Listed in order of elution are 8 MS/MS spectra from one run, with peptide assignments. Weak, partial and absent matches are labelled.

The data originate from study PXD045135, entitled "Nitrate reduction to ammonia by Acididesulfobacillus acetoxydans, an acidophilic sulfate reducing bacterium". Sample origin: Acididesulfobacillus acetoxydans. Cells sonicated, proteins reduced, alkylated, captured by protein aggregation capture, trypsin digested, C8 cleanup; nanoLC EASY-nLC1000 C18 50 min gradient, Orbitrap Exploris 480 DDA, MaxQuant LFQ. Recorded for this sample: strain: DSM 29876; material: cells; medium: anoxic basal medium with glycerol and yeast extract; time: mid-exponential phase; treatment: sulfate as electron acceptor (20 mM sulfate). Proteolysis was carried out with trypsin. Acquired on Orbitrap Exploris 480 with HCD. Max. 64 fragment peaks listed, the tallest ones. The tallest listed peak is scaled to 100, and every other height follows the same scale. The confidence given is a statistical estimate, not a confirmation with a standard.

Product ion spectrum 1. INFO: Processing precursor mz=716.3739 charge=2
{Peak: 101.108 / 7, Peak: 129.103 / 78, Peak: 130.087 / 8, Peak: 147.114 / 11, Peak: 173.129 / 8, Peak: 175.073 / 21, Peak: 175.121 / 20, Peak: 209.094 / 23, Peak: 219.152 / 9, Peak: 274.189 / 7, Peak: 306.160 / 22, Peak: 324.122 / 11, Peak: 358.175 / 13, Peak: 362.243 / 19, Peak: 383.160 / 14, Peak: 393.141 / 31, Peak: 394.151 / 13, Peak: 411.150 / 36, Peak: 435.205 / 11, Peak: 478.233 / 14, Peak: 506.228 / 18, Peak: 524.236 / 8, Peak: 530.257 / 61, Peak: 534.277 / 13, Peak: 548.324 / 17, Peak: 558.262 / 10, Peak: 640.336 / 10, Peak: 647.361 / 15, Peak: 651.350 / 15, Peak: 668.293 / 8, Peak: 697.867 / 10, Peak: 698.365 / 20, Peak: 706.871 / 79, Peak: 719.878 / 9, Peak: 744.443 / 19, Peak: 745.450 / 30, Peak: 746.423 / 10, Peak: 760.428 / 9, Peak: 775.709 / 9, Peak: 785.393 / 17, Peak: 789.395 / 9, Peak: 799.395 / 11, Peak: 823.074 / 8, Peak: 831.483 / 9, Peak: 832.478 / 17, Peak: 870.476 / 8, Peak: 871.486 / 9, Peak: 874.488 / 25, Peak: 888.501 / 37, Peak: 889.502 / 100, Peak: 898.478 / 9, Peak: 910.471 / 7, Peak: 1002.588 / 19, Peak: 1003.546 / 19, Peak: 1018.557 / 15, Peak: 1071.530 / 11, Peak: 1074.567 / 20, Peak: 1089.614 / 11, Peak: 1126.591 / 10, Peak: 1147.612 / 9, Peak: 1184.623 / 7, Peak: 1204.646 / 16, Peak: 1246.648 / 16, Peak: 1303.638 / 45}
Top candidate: KGGDAENLIVEMR
Match confidence: 99%
Other possibilities: nothing close
Chemical formula: C59H102N18O21S; Error: +10.1 ppm; Organism: Acididesulfobacillus acetoxydans; Neutral mass: 1430.733 Da
Annotated peaks: 1303.638 -> y12, 874.488 -> y7, 306.160 -> y2, 175.121 -> y1, 1074.567 -> y9, 1003.546 -> y8, 785.393 -> b8, 647.361 -> y5, 358.175 -> b4, 534.277 -> y4, 435.205 -> y3, 558.262 -> b6, 1126.591 -> b11, 871.486 -> a9 iso1, 898.478 -> b9, 760.428 -> y6, 870.476 -> a9, 101.108 -> a1

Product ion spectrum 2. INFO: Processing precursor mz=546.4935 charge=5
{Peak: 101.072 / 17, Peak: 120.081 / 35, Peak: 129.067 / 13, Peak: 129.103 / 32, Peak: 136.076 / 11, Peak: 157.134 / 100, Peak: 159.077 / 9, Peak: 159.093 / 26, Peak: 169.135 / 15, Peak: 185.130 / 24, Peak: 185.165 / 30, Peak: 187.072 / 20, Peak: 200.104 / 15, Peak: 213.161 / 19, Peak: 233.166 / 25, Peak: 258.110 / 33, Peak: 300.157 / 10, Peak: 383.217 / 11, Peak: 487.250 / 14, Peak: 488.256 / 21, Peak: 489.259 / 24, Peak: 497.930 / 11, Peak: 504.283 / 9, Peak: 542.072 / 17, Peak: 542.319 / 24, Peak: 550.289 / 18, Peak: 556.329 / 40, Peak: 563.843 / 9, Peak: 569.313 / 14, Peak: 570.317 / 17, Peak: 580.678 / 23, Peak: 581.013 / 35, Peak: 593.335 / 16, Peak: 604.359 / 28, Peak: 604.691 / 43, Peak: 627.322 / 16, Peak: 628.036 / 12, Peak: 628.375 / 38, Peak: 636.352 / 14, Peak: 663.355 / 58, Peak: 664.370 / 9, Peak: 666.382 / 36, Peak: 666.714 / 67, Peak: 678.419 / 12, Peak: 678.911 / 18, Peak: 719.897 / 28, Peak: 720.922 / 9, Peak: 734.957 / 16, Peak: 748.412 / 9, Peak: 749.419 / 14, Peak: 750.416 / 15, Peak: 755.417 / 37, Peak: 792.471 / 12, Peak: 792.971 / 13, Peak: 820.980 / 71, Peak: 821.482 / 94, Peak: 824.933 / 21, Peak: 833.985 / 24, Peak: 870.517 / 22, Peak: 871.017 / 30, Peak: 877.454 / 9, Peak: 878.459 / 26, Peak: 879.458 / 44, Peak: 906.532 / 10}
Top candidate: LGTQGLQWPVPTAEHPGTKFLHEGK
Match confidence: 60%
Other possibilities: nothing close
Neutral mass: 2727.431 Da
Annotated peaks: 120.081 -> Imm-F, 129.103 -> y1-H2O, 159.093 -> Imm-W, 824.933 -> y15++, 550.289 -> y15+++, 101.072 -> Imm-Q, 570.317 -> b6

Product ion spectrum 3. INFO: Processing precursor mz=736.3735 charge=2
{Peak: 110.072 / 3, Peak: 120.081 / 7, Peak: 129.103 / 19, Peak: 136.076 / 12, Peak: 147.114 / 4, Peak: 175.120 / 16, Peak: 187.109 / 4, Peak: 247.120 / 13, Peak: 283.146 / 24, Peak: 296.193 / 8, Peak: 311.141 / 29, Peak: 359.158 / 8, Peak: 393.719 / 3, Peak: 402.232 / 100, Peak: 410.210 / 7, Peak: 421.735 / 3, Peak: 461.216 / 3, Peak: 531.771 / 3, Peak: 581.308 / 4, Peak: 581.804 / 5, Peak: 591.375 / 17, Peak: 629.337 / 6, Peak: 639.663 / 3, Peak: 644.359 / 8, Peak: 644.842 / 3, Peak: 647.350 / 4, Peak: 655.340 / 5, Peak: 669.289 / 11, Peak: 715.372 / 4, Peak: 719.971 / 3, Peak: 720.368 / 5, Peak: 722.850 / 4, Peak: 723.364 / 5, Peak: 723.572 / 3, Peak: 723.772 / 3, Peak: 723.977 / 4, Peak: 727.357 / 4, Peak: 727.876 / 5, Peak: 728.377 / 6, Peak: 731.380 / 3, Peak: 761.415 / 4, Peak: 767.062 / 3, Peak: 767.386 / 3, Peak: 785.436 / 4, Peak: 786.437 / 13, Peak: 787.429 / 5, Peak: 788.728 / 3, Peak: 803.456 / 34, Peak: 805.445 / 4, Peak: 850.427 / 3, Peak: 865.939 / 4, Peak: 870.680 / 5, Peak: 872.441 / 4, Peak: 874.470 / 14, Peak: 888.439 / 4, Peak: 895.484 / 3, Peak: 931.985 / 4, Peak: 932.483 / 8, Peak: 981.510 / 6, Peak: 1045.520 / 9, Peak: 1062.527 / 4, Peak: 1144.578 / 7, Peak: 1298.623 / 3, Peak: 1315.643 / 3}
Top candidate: YFVSGDPDLFRR
Match confidence: 90%
Other possibilities: nothing close
Chemical formula: C68H98N18O19; Error: +4.7 ppm; Organism: Acididesulfobacillus acetoxydans; Neutral mass: 1470.732 Da
Annotated peaks: 402.232 -> y6++, 803.456 -> y6, 311.141 -> b2, 283.146 -> a2, 591.375 -> y4, 175.120 -> y1, 786.437 -> y6-NH3, 136.076 -> Imm-Y, 669.289 -> b6, 1045.520 -> y9-NH3, 359.158 -> internal VSGD, 120.081 -> Imm-F, 410.210 -> b3, 1144.578 -> y10-NH3, 581.804 -> y10++ iso1, 581.308 -> y10++, 187.109 -> internal VS, 531.771 -> y9++, 393.719 -> y6-NH3++

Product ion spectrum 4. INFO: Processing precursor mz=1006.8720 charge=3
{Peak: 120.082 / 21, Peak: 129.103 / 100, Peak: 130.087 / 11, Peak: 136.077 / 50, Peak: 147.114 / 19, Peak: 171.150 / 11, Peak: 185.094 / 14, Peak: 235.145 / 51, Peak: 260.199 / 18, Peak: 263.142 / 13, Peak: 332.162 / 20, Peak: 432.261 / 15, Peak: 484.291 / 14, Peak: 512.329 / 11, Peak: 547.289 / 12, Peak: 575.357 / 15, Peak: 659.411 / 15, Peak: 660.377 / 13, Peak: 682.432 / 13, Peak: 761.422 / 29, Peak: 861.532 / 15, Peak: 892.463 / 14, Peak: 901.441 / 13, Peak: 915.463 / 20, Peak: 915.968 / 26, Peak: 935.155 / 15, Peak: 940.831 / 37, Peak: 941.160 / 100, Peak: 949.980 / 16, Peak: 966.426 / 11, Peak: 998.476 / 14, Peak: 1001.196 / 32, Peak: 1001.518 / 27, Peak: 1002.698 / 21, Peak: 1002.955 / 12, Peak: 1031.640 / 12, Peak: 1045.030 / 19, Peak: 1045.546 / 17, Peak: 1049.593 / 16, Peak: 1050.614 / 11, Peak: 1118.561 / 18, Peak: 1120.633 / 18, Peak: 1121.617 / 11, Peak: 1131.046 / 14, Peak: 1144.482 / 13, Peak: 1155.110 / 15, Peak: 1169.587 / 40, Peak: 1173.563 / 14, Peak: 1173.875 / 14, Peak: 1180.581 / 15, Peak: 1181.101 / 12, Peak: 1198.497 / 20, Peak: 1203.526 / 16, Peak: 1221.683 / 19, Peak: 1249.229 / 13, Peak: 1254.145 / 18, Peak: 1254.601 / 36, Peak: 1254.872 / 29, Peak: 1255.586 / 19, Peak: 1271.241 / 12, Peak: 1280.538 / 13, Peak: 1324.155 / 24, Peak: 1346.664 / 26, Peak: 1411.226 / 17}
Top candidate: VVKGQGLTFATSPMGADHTAGYAVTANILK
Match confidence: 90%
Other possibilities: nothing close
Chemical formula: C134H216N36O41S; Error: +9.8 ppm; Organism: Acididesulfobacillus acetoxydans; Neutral mass: 3017.594 Da
Annotated peaks: 129.103 -> y1-H2O, 136.077 -> Imm-Y, 1001.196 -> precursor-NH3+++, 1346.664 -> y27++, 915.968 -> y18++ iso1, 120.082 -> Imm-F, 915.463 -> y18++, 1045.030 -> y21++, 147.114 -> y1, 1221.683 -> y12, 1254.145 -> y25++, 1120.633 -> y11, 260.199 -> y2, 1118.561 -> y22++, 949.980 -> b19++, 1049.593 -> y10, 659.411 -> y6, 1180.581 -> b24++, 1131.046 -> b23++, 682.432 -> b7, 130.087 -> y1-NH3, 512.329 -> b5, 171.150 -> a2

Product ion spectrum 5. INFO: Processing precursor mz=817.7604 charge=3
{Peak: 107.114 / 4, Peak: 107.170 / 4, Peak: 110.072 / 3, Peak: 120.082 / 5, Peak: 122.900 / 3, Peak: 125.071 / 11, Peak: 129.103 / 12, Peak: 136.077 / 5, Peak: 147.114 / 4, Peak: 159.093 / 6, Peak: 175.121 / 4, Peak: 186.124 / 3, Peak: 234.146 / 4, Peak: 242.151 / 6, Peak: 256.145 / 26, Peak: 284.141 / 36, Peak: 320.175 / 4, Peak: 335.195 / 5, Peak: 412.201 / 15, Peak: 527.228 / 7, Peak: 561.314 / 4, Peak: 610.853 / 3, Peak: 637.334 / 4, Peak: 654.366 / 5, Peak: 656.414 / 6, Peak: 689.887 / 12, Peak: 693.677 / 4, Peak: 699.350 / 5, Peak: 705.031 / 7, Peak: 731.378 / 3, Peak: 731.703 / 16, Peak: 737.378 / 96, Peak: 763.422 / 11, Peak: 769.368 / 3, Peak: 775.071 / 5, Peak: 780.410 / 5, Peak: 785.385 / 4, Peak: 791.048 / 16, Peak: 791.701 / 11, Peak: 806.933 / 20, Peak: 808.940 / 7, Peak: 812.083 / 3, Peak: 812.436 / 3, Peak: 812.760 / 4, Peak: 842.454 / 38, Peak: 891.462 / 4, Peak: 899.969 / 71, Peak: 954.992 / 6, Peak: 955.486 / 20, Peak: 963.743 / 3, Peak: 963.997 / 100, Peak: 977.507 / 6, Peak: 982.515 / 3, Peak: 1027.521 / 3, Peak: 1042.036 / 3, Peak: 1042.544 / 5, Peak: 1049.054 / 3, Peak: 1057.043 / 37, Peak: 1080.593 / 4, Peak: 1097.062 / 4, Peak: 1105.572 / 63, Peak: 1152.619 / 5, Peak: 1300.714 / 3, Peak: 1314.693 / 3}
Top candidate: AGIPWQDASFASVHGRDLASLPR
Match confidence: 99%
Other possibilities: nothing close
Chemical formula: C109H167N33O32; Error: +5.7 ppm; Organism: Acididesulfobacillus acetoxydans; Neutral mass: 2450.259 Da
Annotated peaks: 963.997 -> y18++, 737.378 -> y20+++, 899.969 -> y17++, 1105.572 -> y20++, 842.454 -> y16++, 1057.043 -> y19++, 284.141 -> internal PW, 256.145 -> internal PW-CO, 806.933 -> y15++, 955.486 -> y18-NH3++, 412.201 -> internal PWQ, 689.887 -> y13++, 763.422 -> y14++, 527.228 -> internal PWQD, 656.414 -> y6, 159.093 -> Imm-W, 954.992 -> y18-H2O++, 242.151 -> b3, 775.071 -> y21+++, 120.082 -> Imm-F, 654.366 -> y12++, 1097.062 -> y20-NH3++, 891.462 -> y17-NH3++, 561.314 -> y10++, 175.121 -> y1, 610.853 -> y11++, 110.072 -> Imm-H, 812.083 -> precursor-NH3+++

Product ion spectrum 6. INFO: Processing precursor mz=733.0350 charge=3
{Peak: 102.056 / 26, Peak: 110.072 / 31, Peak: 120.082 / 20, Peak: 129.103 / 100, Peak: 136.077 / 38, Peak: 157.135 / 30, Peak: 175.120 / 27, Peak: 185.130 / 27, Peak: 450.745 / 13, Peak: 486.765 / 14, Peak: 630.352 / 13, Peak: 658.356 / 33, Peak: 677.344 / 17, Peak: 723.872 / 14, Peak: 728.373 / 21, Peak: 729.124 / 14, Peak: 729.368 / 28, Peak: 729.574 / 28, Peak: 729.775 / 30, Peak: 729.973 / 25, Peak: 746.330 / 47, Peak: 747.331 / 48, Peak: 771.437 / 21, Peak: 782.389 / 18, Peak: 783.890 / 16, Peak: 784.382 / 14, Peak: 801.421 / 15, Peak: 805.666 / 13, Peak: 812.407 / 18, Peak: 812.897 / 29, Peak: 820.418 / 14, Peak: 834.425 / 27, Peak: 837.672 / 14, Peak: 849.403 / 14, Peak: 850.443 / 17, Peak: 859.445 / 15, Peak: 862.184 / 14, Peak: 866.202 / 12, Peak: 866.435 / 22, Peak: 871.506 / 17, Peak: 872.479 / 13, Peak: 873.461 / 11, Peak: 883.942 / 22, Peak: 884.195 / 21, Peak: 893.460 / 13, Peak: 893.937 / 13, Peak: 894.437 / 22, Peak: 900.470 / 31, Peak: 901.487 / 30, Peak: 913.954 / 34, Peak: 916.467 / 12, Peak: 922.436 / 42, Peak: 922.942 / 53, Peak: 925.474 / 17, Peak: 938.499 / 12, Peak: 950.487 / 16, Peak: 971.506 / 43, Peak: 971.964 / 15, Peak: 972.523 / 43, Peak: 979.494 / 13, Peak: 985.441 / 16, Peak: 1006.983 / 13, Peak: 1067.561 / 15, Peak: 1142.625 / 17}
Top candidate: ALASGMGETAAGALAAVDKSYDK
Match confidence: 60%
Other possibilities: nothing close
Neutral mass: 2196.083 Da
Annotated peaks: 129.103 -> y1-H2O, 136.077 -> Imm-Y, 157.135 -> a2, 185.130 -> b2, 834.425 -> b19-H2O++, 102.056 -> Imm-E, 925.474 -> y8, 1006.983 -> y21++

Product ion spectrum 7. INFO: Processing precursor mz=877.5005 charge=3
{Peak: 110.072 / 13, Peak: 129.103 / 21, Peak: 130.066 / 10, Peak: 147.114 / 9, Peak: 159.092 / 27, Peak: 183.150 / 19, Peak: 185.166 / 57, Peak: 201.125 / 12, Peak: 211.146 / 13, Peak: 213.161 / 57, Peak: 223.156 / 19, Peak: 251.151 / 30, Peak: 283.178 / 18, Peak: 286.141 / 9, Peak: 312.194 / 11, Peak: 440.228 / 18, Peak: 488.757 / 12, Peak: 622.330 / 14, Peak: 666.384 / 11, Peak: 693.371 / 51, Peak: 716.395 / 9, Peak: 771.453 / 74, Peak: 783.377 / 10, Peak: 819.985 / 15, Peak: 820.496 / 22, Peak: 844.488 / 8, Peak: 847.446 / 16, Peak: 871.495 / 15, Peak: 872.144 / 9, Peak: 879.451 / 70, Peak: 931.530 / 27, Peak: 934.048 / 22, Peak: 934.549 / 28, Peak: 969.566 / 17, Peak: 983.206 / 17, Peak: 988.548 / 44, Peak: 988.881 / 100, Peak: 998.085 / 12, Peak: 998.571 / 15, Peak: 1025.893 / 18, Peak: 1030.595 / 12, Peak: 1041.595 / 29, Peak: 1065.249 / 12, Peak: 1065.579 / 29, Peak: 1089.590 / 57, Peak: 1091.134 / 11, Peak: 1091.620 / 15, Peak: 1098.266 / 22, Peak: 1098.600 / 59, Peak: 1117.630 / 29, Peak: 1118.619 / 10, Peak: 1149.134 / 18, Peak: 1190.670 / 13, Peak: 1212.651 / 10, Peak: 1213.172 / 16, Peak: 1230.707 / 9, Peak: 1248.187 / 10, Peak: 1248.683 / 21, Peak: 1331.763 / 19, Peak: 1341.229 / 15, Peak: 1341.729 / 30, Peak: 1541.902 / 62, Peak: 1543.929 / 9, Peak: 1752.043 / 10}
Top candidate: HLSNGLAWPIPITLSVSKEQAAGLK
Match confidence: 99%
Other possibilities: nothing close
Chemical formula: C120H196N32O34; Error: +7.8 ppm; Organism: Acididesulfobacillus acetoxydans; Neutral mass: 2629.480 Da
Annotated peaks: 771.453 -> y15++, 879.451 -> b8, 1541.902 -> y15, 1089.590 -> b10, 693.371 -> b7, 251.151 -> b2, 1117.630 -> y11, 159.092 -> Imm-W, 931.530 -> y9, 129.103 -> y1-H2O, 1331.763 -> y13, 183.150 -> internal PI-CO, 223.156 -> a2, 440.228 -> b8++, 1149.134 -> b22-NH3++, 969.566 -> y18++, 871.495 -> precursor-H2O+++, 622.330 -> b6, 211.146 -> internal PI, 110.072 -> Imm-H, 1190.670 -> y23++, 1030.595 -> y10, 488.757 -> b9++, 201.125 -> internal LS, 666.384 -> y13++, 312.194 -> internal PIT, 1752.043 -> y17, 1230.707 -> y12, 147.114 -> y1, 716.395 -> y7, 844.488 -> y8

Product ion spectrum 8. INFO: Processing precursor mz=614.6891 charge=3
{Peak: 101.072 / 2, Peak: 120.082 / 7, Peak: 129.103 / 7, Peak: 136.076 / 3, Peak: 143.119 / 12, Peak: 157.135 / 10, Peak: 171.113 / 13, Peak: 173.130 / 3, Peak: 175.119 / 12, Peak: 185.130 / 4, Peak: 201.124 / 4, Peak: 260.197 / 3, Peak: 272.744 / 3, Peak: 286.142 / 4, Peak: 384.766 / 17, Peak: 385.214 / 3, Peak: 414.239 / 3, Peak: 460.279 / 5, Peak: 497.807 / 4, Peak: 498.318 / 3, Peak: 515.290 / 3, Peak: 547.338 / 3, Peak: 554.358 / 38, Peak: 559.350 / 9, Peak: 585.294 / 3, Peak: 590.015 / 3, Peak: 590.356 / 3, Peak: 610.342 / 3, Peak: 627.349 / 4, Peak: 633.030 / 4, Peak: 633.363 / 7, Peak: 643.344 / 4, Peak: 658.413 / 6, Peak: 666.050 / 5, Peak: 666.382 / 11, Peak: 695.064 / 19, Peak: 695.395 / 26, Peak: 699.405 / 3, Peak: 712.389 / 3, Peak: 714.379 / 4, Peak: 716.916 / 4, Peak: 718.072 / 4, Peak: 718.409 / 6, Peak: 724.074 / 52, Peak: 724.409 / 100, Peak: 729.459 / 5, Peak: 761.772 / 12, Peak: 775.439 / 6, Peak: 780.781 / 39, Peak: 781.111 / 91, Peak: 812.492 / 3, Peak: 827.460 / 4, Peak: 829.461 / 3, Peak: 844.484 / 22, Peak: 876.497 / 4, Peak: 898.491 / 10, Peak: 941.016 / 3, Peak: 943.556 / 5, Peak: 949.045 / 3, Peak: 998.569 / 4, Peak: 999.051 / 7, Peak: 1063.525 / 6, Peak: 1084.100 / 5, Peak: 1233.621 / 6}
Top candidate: KKDVLDQLGAAAETVKR
Match confidence: 85%
Other possibilities: nothing close
Chemical formula: C79H140N24O26; Error: +4.6 ppm; Organism: Acididesulfobacillus acetoxydans; Neutral mass: 1841.045 Da
Annotated peaks: 175.119 -> y1, 129.103 -> b2++, 998.569 -> y10-NH3, 827.460 -> b7, 414.239 -> b7++, 712.389 -> b14-NH3++, 699.405 -> b6, 101.072 -> Imm-Q